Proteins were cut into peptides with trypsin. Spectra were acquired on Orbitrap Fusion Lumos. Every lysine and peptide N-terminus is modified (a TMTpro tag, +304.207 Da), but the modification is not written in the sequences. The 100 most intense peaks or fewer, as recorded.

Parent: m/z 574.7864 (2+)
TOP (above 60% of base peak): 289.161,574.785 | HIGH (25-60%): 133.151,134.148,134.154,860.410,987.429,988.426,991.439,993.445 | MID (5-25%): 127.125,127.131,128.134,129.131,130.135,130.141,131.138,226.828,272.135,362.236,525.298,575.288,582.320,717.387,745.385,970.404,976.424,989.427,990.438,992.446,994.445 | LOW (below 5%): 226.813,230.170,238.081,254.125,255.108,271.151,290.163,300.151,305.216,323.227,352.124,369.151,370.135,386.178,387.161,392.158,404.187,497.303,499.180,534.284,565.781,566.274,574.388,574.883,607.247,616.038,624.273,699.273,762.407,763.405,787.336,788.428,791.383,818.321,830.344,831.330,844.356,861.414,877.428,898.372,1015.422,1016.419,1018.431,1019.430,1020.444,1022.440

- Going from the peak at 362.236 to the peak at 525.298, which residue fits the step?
  The spacing comes out at 163.062. That corresponds to tyrosine (Y), residue mass 163.063.

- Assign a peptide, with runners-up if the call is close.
  GYGYDNR
Posterior probability: 0.99

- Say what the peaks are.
  127.125 [reporter]; 127.131 [reporter]; 128.134 [reporter]; 129.131 [reporter]; 130.135 [reporter]; 130.141 [reporter]; 131.138 [reporter]; 133.151 [reporter]; 134.148 [reporter]; 134.154 [reporter]; 271.151 [y2-H2O]; 272.135 [y2-NH3]; 289.161 [y2]; 290.163 [y2 13C]; 305.216 [intact tag]; 362.236 [b1]; 386.178 [y3-H2O]; 387.161 [y3-NH3]; 404.187 [y3]; 497.303 [a2]; 499.180 [internal YGYD]; 525.298 [b2]; 565.781 [parent-H2O++]; 566.274 [parent-NH3++]; 574.785 [parent++]; 575.288 [parent++ 13C]; 582.320 [b3]; 607.247 [y5-NH3]; 624.273 [y5]; 717.387 [a4]; 745.385 [b4]; 787.336 [y6]; 860.410 [b5]; 861.414 [b5 13C]

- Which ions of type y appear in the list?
  y2, y3, y5 and y6.

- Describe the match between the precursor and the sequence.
  The theoretical value, m/z 574.7864, yields a relative error of 0.0 ppm.